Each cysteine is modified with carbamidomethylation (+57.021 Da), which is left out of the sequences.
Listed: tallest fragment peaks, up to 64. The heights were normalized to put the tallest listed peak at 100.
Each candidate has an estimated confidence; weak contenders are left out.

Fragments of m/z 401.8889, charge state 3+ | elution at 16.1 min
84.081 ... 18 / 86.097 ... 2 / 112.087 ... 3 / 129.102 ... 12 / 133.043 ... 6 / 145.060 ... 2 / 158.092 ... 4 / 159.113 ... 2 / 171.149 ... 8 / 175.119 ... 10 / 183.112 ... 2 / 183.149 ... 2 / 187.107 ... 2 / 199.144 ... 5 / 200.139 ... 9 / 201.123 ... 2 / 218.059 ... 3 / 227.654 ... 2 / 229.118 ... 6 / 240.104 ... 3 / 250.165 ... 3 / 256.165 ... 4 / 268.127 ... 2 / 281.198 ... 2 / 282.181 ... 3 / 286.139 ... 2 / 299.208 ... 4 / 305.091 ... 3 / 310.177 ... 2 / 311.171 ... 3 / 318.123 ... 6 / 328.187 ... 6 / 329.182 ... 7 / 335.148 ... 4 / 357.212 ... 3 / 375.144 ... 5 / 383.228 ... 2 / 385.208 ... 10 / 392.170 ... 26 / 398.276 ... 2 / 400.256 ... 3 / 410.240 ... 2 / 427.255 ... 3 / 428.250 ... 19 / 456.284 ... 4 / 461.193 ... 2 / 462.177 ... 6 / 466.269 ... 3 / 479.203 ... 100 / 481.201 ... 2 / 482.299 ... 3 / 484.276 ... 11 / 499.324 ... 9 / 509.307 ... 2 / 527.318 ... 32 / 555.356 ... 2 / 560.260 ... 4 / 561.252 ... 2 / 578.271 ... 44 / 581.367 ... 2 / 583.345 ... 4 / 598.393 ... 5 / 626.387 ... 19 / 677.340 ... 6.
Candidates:
  AKEVVVVSGCR [confident]
Formula: C50H90N16O16S
Monoisotopic mass: 1202.6441 Da
Precursor mass error: +0.6 ppm
Intensity explained: 84%
Bonds covered: 9 of 10
From protein: Acetyl-CoA acetyltransferase (HMP0721_1667, E6MHW2)
Protein's organism: Pseudoramibacter alactolyticus
Measured neutral mass: 1202.645 Da
Termini: one end was not made by the enzyme
Order not fixed by the main ion series: A1-K2
Ion assignments: 84.08 is imm(K-NH3), 112.09 is imm(R-NH3), 133.04 is imm(C(cam)), 145.06 is SG internal, 158.09 is y(1)-NH3, 159.11 is VS-CO internal, 171.15 is VV-CO internal, 175.12 is y(1), 183.11 is b(2)-NH3, 187.11 is VS internal, 199.14 is VV internal, 200.14 is b(2), 201.12 is EV-CO internal, 218.06 is GC internal, 229.12 is EV internal, 240.10 is y(4)++, 305.09 is SGC internal, 310.18 is EVV-H2O internal, 311.17 is b(3)-H2O, 318.12 is y(2)-NH3, 328.19 is EVV internal, 329.18 is b(3), 335.15 is y(2), 357.21 is KEV internal, 375.14 is y(3)-NH3, 392.17 is y(3), 400.26 is a(4), 410.24 is b(4)-H2O, 427.26 is EVVV internal, 428.25 is b(4), 456.28 is KEVV internal, 461.19 is y(4)-H2O, 462.18 is y(4)-NH3, 479.20 is y(4), 499.32 is a(5), 509.31 is b(5)-H2O, 527.32 is b(5), 560.26 is y(5)-H2O, 578.27 is y(5), 598.39 is a(6), 626.39 is b(6), 677.34 is y(6)

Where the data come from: The study's record names Anaerostipes caccae and Pseudoramibacter alactolyticus. The protease used was trypsin. The mass spectrometer used was Q Exactive, with HCD as the fragmentation method.